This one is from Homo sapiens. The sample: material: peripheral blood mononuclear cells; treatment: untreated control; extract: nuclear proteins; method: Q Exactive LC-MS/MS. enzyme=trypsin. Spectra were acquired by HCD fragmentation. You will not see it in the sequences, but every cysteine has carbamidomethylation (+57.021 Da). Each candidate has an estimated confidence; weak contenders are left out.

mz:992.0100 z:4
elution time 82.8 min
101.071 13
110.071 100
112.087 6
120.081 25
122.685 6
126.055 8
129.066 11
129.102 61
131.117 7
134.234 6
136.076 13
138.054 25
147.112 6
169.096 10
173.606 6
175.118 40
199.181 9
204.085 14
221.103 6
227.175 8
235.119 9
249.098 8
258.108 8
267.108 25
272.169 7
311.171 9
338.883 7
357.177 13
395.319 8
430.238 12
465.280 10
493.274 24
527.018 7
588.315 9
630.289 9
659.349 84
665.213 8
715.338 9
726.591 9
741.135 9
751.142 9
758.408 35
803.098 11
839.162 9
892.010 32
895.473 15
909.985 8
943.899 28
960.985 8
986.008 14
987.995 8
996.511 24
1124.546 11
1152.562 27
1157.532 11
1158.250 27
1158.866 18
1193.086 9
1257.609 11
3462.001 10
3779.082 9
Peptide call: LIEHPSSSHQMLSEIRPQAIEQVQTQTHVASAPASR via the M+1 peak
Confidence: 0.85
Could also be: -
Chemical formula: C168H275N53O56S; Share of listed intensity explained: 41%; Bond coverage: 9 of 35; Measured neutral mass: 3964.011 Da (M+1 peak); Residues the ladder does not order: E3-H4, P5-Q26, S31-A32, P33-S35
Interpreted peaks:
110.071	imm H
659.349	y7
175.118	y1
758.408	y8
493.274	b4
996.511	y10
895.473	y9
357.177	internal-EQV
101.071	imm Q
430.238	y4
465.280	a4
588.315	y6
199.181	a2
715.338	b13-H2O++
227.175	b2
112.087	imm R-NH3